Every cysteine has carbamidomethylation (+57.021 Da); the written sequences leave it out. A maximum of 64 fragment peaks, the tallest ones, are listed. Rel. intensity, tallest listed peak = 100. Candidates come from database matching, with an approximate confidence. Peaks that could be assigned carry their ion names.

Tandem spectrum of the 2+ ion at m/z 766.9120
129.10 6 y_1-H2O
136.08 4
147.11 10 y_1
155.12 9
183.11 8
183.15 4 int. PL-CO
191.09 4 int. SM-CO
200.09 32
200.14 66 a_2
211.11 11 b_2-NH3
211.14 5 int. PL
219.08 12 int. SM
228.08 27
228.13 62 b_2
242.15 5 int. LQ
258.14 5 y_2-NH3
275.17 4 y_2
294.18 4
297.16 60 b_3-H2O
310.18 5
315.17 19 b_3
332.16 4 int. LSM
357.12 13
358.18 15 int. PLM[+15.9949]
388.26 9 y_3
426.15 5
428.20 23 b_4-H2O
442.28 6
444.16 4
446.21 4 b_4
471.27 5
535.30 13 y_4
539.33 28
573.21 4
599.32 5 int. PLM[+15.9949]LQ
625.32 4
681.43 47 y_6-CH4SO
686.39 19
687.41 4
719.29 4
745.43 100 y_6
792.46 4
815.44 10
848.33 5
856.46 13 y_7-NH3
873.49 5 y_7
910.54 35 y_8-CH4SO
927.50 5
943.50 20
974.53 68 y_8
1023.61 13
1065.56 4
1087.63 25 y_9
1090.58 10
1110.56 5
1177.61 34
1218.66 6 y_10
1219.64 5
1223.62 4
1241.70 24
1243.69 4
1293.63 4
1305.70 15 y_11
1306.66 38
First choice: NLSMITQPLM[+15.9949]LQK (confidence 0.99)
Modifications: oxidation on M10; Calculated mass: 1531.8102 Da; Mass error: -0.5 ppm; Explained intensity: 64%; Backbone bonds with an ion: 10 of 12; Residues whose order the peaks leave open: N1-L2, P8-L9

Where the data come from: The study's record names Spodoptera frugiperda and Trichoplusia ni. The sample: strain: High Five; material: cells; extract: tryptic peptides, high pH reversed-phase prefractionated; method: MaxQuant Andromeda peak list, HCD FTMS. Protease: trypsin. Processing: isotope clusters collapsed and converted to charge 1; other peaks left as measured.